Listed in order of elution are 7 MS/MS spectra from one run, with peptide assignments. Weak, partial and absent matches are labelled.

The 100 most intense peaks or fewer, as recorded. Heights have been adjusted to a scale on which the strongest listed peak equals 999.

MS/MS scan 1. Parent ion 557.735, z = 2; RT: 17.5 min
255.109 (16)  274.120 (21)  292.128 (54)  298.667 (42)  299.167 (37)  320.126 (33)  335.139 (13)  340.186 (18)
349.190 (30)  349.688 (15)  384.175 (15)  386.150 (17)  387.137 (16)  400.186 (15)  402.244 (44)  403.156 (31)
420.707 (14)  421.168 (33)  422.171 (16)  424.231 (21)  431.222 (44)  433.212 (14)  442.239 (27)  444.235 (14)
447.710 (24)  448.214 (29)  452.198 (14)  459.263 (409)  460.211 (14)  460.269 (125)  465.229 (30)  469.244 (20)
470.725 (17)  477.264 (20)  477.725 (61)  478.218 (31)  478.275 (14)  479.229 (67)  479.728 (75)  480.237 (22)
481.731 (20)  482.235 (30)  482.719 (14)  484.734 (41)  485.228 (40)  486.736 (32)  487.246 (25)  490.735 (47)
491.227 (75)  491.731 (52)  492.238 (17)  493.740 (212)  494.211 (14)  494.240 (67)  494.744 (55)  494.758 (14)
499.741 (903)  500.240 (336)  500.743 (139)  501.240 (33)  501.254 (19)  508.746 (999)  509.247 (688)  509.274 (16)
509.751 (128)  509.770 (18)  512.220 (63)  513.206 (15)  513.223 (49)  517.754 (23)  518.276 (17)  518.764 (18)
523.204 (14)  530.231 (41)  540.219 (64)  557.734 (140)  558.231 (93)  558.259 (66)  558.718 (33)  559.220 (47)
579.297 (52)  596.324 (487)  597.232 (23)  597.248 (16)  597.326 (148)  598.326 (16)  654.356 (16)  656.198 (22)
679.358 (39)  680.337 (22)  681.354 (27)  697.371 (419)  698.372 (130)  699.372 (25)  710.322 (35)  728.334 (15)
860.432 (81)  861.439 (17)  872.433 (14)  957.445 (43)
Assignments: 402.244 = y3 +LNR; 459.263 = y4 +G; 596.324 = y5 +H; 298.667 = y5²⁺; 697.371 = y6 +T; 349.190 = y6²⁺; 860.432 = y7 +Y; 656.198 = b5; 442.239 = y4-NH3; 579.297 = y5-NH3; 679.358 = y6-H2O; 680.337 = y6-NH3; 340.186 = y6-H2O²⁺; 465.229 = y8-H2O²⁺; 320.126 = b3-H3PO4; 421.168 = b4-H3PO4; 728.334 = b7-H3PO4; 508.746 = precursor-H3PO4²⁺; 557.734 = precursor²⁺; 349.688 = y6²⁺ M+1; 422.171 = b4-H3PO4 M+1; 460.269 = y4 M+1; 509.247 = precursor-H3PO4²⁺ M+1; 509.751 = precursor-H3PO4²⁺ M+2; 558.231 = precursor²⁺ M+1; 597.326 = y5 M+1; 598.326 = y5 M+2; 698.372 = y6 M+1; 699.372 = y6 M+2; 861.439 = y7 M+1
Interpretation: S[Phospho]SYTHGLNR (0.80); SS[Phospho]YTHGLNR (0.20)
Too few site-determining ions to place the modification firmly.
Organism: Homo sapiens
Neutral mass: 1113.455 Da

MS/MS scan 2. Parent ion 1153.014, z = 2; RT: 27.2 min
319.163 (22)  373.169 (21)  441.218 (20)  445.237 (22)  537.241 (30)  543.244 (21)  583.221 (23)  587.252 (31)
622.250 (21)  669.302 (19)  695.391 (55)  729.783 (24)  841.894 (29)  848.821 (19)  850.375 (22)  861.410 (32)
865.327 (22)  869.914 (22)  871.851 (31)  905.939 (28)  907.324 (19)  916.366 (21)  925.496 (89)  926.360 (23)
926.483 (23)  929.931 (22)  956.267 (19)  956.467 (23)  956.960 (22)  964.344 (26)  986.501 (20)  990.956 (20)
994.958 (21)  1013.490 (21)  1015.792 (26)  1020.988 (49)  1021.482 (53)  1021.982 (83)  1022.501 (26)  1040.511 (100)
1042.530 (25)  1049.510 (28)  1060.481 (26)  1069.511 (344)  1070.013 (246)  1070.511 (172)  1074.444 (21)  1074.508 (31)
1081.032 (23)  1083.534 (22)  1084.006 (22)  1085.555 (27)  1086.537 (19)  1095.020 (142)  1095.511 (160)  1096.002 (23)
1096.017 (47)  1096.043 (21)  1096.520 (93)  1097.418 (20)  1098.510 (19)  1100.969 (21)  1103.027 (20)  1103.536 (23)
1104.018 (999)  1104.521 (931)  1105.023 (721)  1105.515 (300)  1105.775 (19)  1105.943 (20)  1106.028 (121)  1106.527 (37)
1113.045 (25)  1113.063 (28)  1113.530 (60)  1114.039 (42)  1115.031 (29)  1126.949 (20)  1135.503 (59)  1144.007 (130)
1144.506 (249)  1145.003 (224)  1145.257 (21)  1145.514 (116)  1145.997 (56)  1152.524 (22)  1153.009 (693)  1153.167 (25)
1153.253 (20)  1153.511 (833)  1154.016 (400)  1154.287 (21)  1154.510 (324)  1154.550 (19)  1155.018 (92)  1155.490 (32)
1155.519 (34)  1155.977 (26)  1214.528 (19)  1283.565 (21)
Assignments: 695.391 = y6; 925.496 = y8 +TE; 1040.511 = y9 +D; 1020.988 = y19²⁺; 1069.511 = y20²⁺ +P; 1022.501 = y9-H2O; 865.327 = b16-H2O²⁺; 1104.018 = precursor-H3PO4²⁺; 1144.007 = precursor-H2O²⁺; 1144.506 = precursor-NH3²⁺; 1153.009 = precursor²⁺; 1021.482 = y19²⁺ M+1; 1021.982 = y19²⁺ M+2; 1070.013 = y20²⁺ M+1; 1070.511 = y20²⁺ M+2; 1104.521 = precursor-H3PO4²⁺ M+1; 1105.023 = precursor-H3PO4²⁺ M+2; 1105.515 = precursor-H3PO4²⁺ M+3; 1145.003 = precursor-NH3²⁺ M+1; 1145.514 = precursor-NH3²⁺ M+2; 1153.511 = precursor²⁺ M+1; 1154.016 = precursor²⁺ M+2; 1154.510 = precursor²⁺ M+3
Interpretation: S[Phospho]PSGSQRPSVSDDTEHLVNGR (0.90)
Mods: phosphorylation on S1
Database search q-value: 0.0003
Neutral mass: 2304.013 Da

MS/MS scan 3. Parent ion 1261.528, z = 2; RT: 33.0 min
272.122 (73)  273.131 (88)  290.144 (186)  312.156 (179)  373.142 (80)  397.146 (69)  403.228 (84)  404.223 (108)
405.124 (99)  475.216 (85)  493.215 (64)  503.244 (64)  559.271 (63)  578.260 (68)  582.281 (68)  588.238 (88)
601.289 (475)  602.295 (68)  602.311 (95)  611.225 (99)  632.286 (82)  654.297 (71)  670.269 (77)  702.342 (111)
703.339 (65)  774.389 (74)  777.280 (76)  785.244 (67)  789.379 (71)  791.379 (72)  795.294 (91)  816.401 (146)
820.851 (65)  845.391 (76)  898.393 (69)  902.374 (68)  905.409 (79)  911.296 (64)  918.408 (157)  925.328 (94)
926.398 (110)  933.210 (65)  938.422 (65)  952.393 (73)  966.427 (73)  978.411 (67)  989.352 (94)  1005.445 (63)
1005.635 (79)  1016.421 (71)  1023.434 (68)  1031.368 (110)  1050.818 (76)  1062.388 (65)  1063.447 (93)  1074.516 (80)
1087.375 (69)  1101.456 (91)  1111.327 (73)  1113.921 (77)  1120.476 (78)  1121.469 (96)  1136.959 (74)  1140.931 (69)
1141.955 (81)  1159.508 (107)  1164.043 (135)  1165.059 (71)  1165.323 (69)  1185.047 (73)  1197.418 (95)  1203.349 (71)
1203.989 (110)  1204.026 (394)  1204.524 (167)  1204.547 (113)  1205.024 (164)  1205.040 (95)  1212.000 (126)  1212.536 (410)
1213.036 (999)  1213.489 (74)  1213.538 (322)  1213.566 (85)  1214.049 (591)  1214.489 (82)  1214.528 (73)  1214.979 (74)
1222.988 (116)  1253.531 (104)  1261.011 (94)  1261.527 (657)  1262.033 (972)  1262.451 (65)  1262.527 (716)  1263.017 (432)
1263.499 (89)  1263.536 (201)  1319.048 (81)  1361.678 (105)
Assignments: 290.144 = y2 +DR; 601.289 = y5 +PVD; 702.342 = y6 +T; 789.379 = y7 +S; 918.408 = y8 +E; 1005.445 = y9 +S; 1120.476 = y10 +D; 1361.678 = y12 +LK; 938.422 = y17-NH3²⁺; 966.427 = y18-H2O²⁺; 475.216 = b4-H3PO4; 1063.447 = b10-H3PO4; 952.393 = b17-H2O²⁺; 1212.536 = precursor-H3PO4²⁺; 1261.527 = precursor²⁺; 312.156 = PVD internal; 602.295 = y5 M+1; 703.339 = y6 M+1; 1213.036 = precursor-H3PO4²⁺ M+1; 1213.538 = precursor-H3PO4²⁺ M+2; 1214.049 = precursor-H3PO4²⁺ M+3; 1262.033 = precursor²⁺ M+1; 1262.527 = precursor²⁺ M+2
Interpretation: S[Phospho]YLEGSSDNQLKDSESTPVDDR (0.60); SYLEGSS[Phospho]DNQLKDSESTPVDDR (0.20); SYLEGS[Phospho]SDNQLKDSESTPVDDR (0.10)
Too few site-determining ions to place the modification firmly.
Organism: Homo sapiens
Neutral mass: 2521.041 Da

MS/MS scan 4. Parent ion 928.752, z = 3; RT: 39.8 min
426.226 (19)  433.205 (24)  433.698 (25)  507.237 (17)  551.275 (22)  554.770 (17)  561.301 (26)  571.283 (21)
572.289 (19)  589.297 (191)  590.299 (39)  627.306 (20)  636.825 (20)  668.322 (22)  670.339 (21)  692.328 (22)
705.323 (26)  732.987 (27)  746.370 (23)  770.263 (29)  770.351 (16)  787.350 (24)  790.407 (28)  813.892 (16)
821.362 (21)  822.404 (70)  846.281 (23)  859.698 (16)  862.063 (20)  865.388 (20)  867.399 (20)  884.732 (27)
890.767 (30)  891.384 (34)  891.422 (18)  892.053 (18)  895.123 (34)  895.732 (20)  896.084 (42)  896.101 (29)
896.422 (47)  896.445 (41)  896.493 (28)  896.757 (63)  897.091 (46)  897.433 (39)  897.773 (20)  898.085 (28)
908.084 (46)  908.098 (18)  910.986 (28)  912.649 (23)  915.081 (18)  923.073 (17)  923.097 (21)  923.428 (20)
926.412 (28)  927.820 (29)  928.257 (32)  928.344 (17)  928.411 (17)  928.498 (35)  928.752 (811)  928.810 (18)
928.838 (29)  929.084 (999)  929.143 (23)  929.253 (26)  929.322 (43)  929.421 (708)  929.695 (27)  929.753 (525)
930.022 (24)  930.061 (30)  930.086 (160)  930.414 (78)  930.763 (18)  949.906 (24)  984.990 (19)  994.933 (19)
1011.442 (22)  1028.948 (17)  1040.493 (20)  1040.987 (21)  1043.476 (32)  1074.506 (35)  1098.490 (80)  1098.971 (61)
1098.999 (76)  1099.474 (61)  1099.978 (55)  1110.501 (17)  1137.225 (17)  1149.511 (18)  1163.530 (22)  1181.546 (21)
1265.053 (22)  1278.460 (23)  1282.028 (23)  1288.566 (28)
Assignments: 865.388 = y7; 433.205 = y7²⁺; 554.770 = y10²⁺ +GSV; 668.322 = y13²⁺ +GLG; 822.404 = y17²⁺; 1098.490 = y22²⁺; 426.226 = b4; 589.297 = b5 +Y; 1028.948 = b21²⁺; 1110.501 = b22²⁺ +Y; 790.407 = y17-CH4SO²⁺; 813.892 = y17-NH3²⁺; 1181.546 = y24-H3PO4²⁺; 571.283 = b5-H2O; 1043.476 = b10-H3PO4; 561.301 = a5; 896.101 = precursor-H3PO4³⁺; 923.073 = precursor-NH3³⁺; 928.752 = precursor³⁺; 590.299 = b5 M+1; 929.084 = precursor³⁺ M+1; 1098.999 = y22²⁺ M+1
Interpretation: LPNTYPNSSS[Phospho]PGPGGLGGSVHYATM[Oxidation]AR (0.50); LPNTYPNSS[Phospho]SPGPGGLGGSVHYATM[Oxidation]AR (0.20); LPNTYPNS[Phospho]SSPGPGGLGGSVHYATM[Oxidation]AR (0.15)
Too few site-determining ions to place the modification firmly.
Organism: Homo sapiens
Neutral mass: 2783.234 Da

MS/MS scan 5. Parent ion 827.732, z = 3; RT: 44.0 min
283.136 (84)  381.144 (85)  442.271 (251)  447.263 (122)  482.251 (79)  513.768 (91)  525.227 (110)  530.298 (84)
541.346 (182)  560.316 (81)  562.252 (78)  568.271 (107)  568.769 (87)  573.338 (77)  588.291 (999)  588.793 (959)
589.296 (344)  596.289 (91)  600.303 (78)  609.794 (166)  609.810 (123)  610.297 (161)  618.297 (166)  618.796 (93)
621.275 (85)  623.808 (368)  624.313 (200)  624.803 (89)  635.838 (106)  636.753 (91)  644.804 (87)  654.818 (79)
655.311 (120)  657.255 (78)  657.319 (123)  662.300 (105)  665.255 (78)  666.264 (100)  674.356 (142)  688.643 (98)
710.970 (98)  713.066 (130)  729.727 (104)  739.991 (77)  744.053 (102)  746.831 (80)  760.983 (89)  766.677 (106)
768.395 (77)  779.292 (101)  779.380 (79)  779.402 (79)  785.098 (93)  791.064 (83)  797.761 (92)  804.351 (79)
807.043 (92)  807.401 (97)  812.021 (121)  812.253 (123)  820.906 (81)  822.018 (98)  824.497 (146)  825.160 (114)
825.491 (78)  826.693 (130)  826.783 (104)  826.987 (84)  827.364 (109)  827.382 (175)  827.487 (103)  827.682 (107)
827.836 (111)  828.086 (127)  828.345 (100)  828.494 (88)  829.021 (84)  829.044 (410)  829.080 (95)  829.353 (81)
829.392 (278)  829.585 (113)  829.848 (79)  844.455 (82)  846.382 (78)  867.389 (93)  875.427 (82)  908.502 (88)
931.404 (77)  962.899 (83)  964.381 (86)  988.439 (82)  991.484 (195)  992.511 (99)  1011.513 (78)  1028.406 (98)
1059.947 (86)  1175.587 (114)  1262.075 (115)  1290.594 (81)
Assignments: 442.271 = y4; 541.346 = y5 +V; 824.497 = y8 +PSV; 991.484 = y9 +S[Phospho]; 1175.587 = y11 +PS; 588.291 = y11²⁺; 623.808 = y12²⁺ +A; 820.906 = y16²⁺; 447.263 = y9-H3PO4²⁺; 588.793 = y11²⁺ M+1; 589.296 = y11²⁺ M+2; 624.313 = y12²⁺ M+1
Interpretation: LSEGEGNGPPPTVAPSS[Phospho]PSVVPVAR (0.85)
Mods: phosphorylation on S17
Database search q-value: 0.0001
Organism: Homo sapiens
Neutral mass: 2480.174 Da

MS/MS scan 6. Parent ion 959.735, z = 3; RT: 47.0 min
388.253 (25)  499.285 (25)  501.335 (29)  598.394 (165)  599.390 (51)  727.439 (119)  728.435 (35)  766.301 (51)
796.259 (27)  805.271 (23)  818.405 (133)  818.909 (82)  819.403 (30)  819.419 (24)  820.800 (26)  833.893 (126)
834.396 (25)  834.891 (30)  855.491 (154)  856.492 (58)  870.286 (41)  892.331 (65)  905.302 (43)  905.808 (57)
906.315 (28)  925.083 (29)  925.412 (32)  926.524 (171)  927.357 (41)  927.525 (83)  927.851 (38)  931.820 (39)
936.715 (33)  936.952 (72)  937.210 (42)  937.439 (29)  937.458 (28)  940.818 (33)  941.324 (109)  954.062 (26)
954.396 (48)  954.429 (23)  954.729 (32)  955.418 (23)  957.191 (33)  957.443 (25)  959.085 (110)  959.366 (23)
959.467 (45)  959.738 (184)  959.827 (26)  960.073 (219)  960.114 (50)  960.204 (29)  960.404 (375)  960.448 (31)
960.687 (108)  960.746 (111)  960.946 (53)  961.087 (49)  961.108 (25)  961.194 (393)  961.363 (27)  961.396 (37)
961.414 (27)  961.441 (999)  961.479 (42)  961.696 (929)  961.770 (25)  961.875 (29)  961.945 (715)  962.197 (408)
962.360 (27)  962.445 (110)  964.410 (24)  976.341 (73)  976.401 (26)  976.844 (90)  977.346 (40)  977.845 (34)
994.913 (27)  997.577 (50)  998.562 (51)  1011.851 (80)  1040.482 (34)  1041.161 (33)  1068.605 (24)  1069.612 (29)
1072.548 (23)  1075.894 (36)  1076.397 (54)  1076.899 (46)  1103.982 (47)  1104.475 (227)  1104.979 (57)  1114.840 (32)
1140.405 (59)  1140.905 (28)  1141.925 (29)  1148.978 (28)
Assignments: 388.253 = y3 +QLK; 501.335 = y4 +L; 598.394 = y5 +P; 727.439 = y6 +E; 855.491 = y7 +Q; 926.524 = y8 +A; 997.577 = y9 +A; 499.285 = y9²⁺; 1068.605 = y10 +A; 766.301 = b6; 805.271 = b13²⁺; 905.302 = b15²⁺ +EA; 940.818 = b16²⁺ +A; 976.341 = b17²⁺ +A; 1011.851 = b18²⁺ +A; 1075.894 = b19²⁺ +Q; 1140.405 = b20²⁺ +E; 796.259 = b13-H2O²⁺; 820.800 = b14-H3PO4²⁺; 931.820 = b16-H2O²⁺; 927.357 = b17-H3PO4²⁺; 954.062 = precursor-NH3³⁺; 959.738 = precursor³⁺; 856.492 = y7 M+1; 905.808 = b15²⁺ M+1; 906.315 = b15²⁺ M+2; 927.525 = y8 M+1; 927.851 = b17-H3PO4²⁺ M+1; 954.396 = precursor-NH3³⁺ M+1; 954.729 = precursor-NH3³⁺ M+2; 960.073 = precursor³⁺ M+1; 960.404 = precursor³⁺ M+2; 960.746 = precursor³⁺ M+3; 976.844 = b17²⁺ M+1; 977.346 = b17²⁺ M+2; 977.845 = b17²⁺ M+3; 1069.612 = y10 M+1; 1076.397 = b19²⁺ M+1; 1076.899 = b19²⁺ M+2; 1140.905 = b20²⁺ M+1
Interpretation: DIRS[Phospho]DVEESDS[Phospho]SEEAAAAQEPLQLK (0.25); DIRS[Phospho]DVEESDSS[Phospho]EEAAAAQEPLQLK (0.20); DIRS[Phospho]DVEES[Phospho]DSSEEAAAAQEPLQLK (0.15); DIRSDVEES[Phospho]DSS[Phospho]EEAAAAQEPLQLK (0.10)
Too few site-determining ions to place the modification firmly.
Neutral mass: 2876.183 Da

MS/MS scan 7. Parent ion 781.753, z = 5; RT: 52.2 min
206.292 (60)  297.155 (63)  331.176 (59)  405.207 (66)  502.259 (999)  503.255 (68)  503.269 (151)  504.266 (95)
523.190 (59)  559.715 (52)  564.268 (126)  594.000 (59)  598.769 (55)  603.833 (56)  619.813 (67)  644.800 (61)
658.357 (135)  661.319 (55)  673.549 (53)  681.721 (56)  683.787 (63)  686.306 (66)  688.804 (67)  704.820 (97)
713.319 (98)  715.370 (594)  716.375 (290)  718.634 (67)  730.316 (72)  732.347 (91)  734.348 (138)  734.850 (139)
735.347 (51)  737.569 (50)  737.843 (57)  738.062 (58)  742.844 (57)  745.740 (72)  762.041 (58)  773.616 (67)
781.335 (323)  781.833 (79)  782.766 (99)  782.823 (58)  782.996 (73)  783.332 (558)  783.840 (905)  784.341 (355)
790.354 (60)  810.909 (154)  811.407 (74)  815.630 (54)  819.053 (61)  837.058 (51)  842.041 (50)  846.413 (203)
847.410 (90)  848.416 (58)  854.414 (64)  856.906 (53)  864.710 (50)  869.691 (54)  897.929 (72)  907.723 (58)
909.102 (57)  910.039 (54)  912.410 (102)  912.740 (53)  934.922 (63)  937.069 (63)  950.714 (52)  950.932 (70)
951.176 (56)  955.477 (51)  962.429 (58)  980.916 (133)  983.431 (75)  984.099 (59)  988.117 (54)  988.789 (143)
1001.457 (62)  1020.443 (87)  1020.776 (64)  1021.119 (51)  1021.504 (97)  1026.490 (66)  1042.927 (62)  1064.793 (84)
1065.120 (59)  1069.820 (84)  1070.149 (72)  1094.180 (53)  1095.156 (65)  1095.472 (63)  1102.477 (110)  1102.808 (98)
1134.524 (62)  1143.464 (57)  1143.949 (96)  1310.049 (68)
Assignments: 405.207 = y3 +ETR; 502.259 = y4 +P; 658.357 = y6 +GV; 715.370 = y7 +G; 846.413 = y8 +M; 523.190 = b5; 1143.464 = b22²⁺; 1310.049 = b25²⁺ +PHV; 1020.443 = b29³⁺; 297.155 = b3-H3PO4; 962.429 = b10-H3PO4; 716.375 = y7 M+1; 847.410 = y8 M+1; 848.416 = y8 M+2; 1020.776 = b29³⁺ M+1; 1021.119 = b29³⁺ M+2
Interpretation: NIS[Phospho]AGSLGS[Phospho]LLGHHHGQGAESDPHVTEPLMGGVPETR (0.25); NIS[Phospho]AGS[Phospho]LGSLLGHHHGQGAESDPHVTEPLMGGVPETR (0.20); NIS[Phospho]AGSLGSLLGHHHGQGAES[Phospho]DPHVTEPLMGGVPETR (0.15); NIS[Phospho]AGSLGSLLGHHHGQGAESDPHVT[Phospho]EPLMGGVPETR (0.10)
Too few site-determining ions to place the modification firmly.
Neutral mass: 3903.729 Da

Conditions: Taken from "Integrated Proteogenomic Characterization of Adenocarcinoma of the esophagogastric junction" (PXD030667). The sample analysed here came from Homo sapiens. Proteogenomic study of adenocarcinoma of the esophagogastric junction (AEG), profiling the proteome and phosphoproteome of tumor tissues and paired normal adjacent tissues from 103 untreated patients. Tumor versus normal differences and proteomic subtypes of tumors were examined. The enzyme used for digestion was trypsin. Data were collected on autoflex.